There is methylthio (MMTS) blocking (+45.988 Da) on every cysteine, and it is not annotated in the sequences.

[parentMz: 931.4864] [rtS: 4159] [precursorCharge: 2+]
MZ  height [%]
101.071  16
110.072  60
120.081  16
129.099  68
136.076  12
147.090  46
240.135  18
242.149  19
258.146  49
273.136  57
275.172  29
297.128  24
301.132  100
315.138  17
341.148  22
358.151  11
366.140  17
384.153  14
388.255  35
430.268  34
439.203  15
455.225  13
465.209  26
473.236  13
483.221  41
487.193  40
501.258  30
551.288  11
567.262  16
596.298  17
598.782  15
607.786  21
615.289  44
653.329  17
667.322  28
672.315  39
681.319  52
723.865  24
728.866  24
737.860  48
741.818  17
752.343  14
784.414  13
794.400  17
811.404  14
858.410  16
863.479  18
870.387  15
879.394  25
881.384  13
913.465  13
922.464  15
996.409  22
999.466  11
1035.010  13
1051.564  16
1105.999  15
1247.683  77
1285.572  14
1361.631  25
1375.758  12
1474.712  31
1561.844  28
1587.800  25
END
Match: HYGEKPVGMGGTFIIQK (99%)
Mods: none
Chemical formula: C85H132N22O23S
Cleavages seen: 10 of 16
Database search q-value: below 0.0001
Organism: Gallus gallus
Peaks accounted for:
101.071	immonium Q
110.072	immonium H
120.081	immonium F
136.076	immonium Y
242.149	internal IQ
258.146	y2-NH3
273.136	a2
275.172	y2
301.132	b2
358.151	b3
388.255	y3
487.193	b4
598.782	b12-H2O 2+
607.786	b12 2+
615.289	b5
672.315	b13-H2O 2+
681.319	b13 2+
737.860	b14 2+
794.400	b15 2+
811.404	b7
999.466	b9
1051.564	y10
1247.683	y12
1361.631	b13
1474.712	b14
1561.844	y15
1587.800	b15

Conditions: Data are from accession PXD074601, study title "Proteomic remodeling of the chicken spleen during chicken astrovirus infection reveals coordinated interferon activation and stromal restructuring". Source species: Gallus gallus. Sample conditions: strain: specific-pathogen-free White Leghorn; material: spleen; time: 4 days post-infection. Protease: trypsin. Analysis was carried out on Q Exactive.